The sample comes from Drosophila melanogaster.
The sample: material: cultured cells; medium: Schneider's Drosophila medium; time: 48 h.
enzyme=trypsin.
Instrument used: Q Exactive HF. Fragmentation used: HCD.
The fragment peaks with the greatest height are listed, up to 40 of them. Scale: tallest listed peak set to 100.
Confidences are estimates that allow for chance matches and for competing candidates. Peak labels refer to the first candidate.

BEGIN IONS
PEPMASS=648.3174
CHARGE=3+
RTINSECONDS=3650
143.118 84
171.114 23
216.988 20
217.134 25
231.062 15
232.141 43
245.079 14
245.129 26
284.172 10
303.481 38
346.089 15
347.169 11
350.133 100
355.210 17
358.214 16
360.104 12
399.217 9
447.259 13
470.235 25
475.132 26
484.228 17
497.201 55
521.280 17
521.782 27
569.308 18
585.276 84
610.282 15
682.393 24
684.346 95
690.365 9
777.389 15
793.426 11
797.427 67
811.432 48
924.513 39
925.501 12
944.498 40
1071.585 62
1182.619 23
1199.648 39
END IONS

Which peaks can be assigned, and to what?
y2: 284.172
y3: 355.210
y4: 470.235
y5: 569.308
y6: 682.393
y7: 811.432
y8: 924.513
y9: 1071.585
y10: 1199.648
b2: 171.114
y7-H2O: 793.426
y10-NH3: 1182.619
a2: 143.118
int(DDD): 346.089
int(DDE): 360.104
int(DDDE): 475.132

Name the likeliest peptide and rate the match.
GLDDDEVQFLELVDAHK [very strong]

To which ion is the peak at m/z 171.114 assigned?
m/z: 171.114 | Ion: b2 | Description: the first 2 residues (GL), charge 1+